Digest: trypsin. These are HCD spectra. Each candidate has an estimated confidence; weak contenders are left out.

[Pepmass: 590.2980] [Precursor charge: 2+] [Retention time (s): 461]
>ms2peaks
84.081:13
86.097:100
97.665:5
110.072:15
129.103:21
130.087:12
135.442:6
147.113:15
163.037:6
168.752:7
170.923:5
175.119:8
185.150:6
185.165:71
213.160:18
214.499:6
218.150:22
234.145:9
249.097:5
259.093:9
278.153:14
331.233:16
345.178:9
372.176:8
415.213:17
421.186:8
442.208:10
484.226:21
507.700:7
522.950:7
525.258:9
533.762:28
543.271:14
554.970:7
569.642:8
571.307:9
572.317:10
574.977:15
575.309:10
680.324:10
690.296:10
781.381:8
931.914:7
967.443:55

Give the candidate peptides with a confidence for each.
#1 LVGETHQHMK (confidence 0.90)

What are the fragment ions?
84.081,K-NH3 immonium
86.097,L/I immonium
110.072,H immonium
129.103,y1-H2O
130.087,y1-NH3
147.113,y1
185.165,a2
213.160,b2
278.153,y2
415.213,y3
484.226,y8++
525.258,y4-H2O
533.762,y9++
543.271,y4
680.324,y5
781.381,y6
967.443,y8